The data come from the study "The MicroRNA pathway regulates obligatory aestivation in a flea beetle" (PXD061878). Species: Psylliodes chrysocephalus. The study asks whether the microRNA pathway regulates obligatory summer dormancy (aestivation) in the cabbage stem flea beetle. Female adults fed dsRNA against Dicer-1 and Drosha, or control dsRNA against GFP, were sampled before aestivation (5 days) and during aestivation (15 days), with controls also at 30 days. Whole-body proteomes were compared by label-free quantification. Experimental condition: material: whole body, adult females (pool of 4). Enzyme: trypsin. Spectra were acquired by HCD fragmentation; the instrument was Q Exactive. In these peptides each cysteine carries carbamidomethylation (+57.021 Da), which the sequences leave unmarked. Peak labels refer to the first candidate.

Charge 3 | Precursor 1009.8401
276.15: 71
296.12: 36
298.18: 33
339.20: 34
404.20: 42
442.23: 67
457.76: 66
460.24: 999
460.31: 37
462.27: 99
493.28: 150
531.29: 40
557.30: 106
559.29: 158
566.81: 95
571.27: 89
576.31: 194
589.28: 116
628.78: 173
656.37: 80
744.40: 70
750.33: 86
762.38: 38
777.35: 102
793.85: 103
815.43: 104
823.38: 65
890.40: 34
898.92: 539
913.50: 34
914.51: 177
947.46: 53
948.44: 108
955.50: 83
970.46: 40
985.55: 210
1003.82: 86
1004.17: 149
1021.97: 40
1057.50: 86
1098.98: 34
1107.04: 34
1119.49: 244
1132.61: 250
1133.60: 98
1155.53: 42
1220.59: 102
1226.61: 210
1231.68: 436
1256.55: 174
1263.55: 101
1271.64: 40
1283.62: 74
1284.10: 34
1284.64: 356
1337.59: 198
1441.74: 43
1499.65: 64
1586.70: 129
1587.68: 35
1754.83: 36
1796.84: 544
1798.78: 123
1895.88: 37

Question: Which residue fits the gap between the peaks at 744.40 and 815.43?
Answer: The difference is 71.03, which corresponds to alanine (A), residue mass 71.04.

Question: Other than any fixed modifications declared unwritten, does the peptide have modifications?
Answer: Modifications to report: none.

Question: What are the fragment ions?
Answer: 276.15 (y(2)), 460.24 (y(4)), 589.28 (y(5)), 947.46 (y(8)), 1119.49 (y(10)), 1256.55 (y(11)), 628.78 (y(11)^2+), 1499.65 (y(13)), 750.33 (y(13)^2+), 1586.70 (y(14)), 793.85 (y(14)^2+), 1796.84 (y(16)), 898.92 (y(16)^2+), 1895.88 (y(17)), 948.44 (y(17)^2+), 1021.97 (y(18)^2+), 1057.50 (y(19)^2+), 1107.04 (y(20)^2+), 1226.61 (y(23)^2+), 1283.62 (y(24)^2+), 462.27 (b(4)), 576.31 (b(5)), 744.40 (b(7)), 815.43 (b(8)), 914.51 (b(9)), 457.76 (b(9)^2+), 985.55 (b(10)), 493.28 (b(10)^2+), 1132.61 (b(11)), 566.81 (b(11)^2+), 1231.68 (b(12)), 1284.64 (b(24)^2+), 442.23 (y(4)-H2O), 571.27 (y(5)-H2O), 890.40 (y(16)-NH3^2+), 559.29 (b(5)-NH3), 1003.82 (parent-H2O^3+), 1004.17 (parent-NH3^3+), 298.18 (int PIS), 339.20 (int PAAV), 557.30 (int PAAVAF)

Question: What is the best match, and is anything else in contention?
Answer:
1. KIGYNPAAVAFVPISGWHGDNMLEPSEK (99%)

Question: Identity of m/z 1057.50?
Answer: m/z 1057.50 is identified as y(19)^2+, representing the last 19 residues (AFVPISGWHGDNMLEPSEK), charge 2+.